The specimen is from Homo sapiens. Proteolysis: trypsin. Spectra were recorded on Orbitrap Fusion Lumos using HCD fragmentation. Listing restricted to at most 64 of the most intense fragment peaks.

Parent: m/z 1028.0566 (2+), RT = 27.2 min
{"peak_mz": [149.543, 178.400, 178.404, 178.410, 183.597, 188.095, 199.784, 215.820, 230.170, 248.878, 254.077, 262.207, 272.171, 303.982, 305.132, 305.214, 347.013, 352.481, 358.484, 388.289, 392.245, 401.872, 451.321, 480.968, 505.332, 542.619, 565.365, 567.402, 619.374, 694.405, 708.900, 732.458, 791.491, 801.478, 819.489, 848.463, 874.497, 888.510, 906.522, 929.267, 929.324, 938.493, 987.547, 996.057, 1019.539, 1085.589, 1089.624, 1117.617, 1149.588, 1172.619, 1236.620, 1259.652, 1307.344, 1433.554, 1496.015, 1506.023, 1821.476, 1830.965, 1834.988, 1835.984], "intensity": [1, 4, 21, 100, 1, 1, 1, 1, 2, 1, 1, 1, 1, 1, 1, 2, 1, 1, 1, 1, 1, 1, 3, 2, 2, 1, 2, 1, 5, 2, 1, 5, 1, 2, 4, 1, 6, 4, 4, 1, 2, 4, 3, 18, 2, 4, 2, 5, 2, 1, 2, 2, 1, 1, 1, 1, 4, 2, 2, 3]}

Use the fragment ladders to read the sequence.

Precursor at m/z 1028.0566 and 2+, hence neutral mass 2054.099 Da.

y series | from C-terminus | start H2O + H+ (19.018):
y1 451.321: +432.303 = K(+304.21)
y2 565.365: +114.044 = N
y3 694.405: +129.040 = E
y5 938.493: +244.088 = a gap consistent with D + E, or M(+15.99) + P
y7 1149.588: +211.095 = a gap consistent with N + P
y8 1236.620: +87.032 = S
Step from the last y ion to MH+: 818.49 = a stretch that the mass alone does not identify

b ions in order from the N-terminus, measured from a proton (1.007):
b1 392.245: +391.238 = S with the terminal +304.21
b2 505.332: +113.087 = L/I
b3 619.374: +114.042 = N
b4 732.458: +113.084 = L/I
b5 819.489: +87.031 = S
b6 906.522: +87.033 = S
b8 1117.617: +211.095 = a gap consistent with N + P

The steps fix (+304.21)-SLNLSS[211.095][244.088]ENK(+304.21), where a mass stands for residues that they leave open. I and L are not distinguished.

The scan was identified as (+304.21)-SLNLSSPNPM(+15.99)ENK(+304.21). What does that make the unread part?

211.095 Da is PN, whose residues add up to 211.096.
244.088 Da is PM(+15.99), whose residues add up to 244.088.
Calculated mass 2054.096 Da; observed 2054.099 Da.

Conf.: high
Peak identities: 305.214: whole tag, 392.245: b1, 451.321: y1, 505.332: b2, 565.365: y2, 619.374: b3, 694.405: y3, 732.458: b4, 791.491: a5, 801.478: b5-H2O, 819.489: b5, 874.497: y5-CH4SO, 888.510: b6-H2O, 906.522: b6, 938.493: y5, 996.057: p-CH4SO²⁺, 1019.539: p-NH3²⁺, 1085.589: y7-CH4SO, 1089.624: a8, 1117.617: b8, 1149.588: y7, 1172.619: y8-CH4SO, 1236.620: y8, 1259.652: y9-CH4SO